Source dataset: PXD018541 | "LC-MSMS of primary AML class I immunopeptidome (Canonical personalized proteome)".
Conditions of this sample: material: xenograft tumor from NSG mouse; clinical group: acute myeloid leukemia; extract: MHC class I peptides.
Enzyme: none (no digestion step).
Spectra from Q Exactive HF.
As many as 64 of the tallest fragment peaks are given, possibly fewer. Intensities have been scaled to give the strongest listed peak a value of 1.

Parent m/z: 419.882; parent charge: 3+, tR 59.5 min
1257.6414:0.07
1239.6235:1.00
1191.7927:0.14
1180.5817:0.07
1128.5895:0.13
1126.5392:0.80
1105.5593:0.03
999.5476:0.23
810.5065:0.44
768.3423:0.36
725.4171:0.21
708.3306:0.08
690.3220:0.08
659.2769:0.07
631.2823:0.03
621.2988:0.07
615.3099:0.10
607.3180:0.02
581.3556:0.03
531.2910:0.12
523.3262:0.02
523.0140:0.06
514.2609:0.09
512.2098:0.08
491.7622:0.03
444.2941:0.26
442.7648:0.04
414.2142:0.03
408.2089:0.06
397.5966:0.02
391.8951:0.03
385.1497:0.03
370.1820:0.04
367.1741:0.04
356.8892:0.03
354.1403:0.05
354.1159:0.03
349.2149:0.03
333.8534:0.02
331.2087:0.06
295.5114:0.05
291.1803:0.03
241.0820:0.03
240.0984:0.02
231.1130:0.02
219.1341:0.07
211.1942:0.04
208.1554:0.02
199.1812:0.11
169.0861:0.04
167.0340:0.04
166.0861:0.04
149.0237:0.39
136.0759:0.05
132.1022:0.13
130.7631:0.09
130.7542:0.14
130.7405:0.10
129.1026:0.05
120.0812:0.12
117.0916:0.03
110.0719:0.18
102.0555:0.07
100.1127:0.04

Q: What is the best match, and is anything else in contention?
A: EEDRFHGVRL - firm, 99%

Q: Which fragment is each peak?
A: 102.0555 = a1+, 110.0719 = imm. H, 120.0812 = imm. F, 132.1022 = y1+, 241.0820 = b2-H2O+, 291.1803 = y5++, 295.5114 = y7+++, 333.8534 = y8+++, 442.7648 = y7++, 444.2941 = y4+, 491.7622 = y8-NH3++, 512.2098 = b4-H2O+, 581.3556 = y5+, 659.2769 = b5-H2O+, 999.5476 = y8+, 1126.5392 = b9+, 1128.5895 = y9+, 1257.6414 = precursor+